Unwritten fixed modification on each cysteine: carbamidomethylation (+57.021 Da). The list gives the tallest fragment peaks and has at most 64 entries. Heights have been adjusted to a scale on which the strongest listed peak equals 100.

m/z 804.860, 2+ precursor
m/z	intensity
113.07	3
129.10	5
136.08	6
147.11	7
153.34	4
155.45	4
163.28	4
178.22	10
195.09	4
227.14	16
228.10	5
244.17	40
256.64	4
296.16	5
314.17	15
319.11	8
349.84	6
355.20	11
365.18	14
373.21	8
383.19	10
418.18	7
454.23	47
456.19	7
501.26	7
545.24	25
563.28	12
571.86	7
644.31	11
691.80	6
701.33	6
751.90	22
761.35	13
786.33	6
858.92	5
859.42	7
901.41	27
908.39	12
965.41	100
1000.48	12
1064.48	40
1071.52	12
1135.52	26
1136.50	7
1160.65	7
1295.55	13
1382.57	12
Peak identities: 147.11 is y1 +K | 244.17 is y2 +P | 373.21 is y3 +E | 501.26 is y4 +Q | 761.35 is y6 +EM | 908.39 is y7 +M[+15.9949] | 965.41 is y8 +G | 1064.48 is y9 +V | 1135.52 is y10 +A | 1295.55 is y11 +C | 1382.57 is y12 +S | 691.80 is y12++ | 227.14 is b2 +[+42.0106]-AI | 314.17 is b3 +S | 545.24 is b5 +CA | 644.31 is b6 +V | 701.33 is b7 +G | 129.10 is y1-H2O | 355.20 is y3-H2O | 901.41 is y8-CH4SO | 1000.48 is y9-CH4SO | 1071.52 is y10-CH4SO | 296.16 is b3-H2O | 456.19 is b4-H2O | 319.11 is internal SCA | 418.18 is internal SCAV
Best match: [+42.0106]-AISCAVGM[+15.9949]EMQEPK (0.95)
Elemental formula: C65H109N17O24S3 | Bonds covered: 11 of 13 | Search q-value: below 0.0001 | Protein's organism: Mus musculus | Precursor neutral mass: 1607.705 Da | Order taken from the database: A1-I2, E9-M10

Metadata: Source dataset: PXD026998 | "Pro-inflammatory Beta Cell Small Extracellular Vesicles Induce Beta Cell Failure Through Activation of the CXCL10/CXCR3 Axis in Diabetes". The biological source of the sample is Mus musculus. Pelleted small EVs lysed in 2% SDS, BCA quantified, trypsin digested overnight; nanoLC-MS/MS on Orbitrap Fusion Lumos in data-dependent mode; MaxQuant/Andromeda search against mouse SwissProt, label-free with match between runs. The sample: strain: MIN6; material: small extracellular vesicles from beta cells. The peptides result from digestion with trypsin. Acquired on Orbitrap Fusion Lumos with HCD.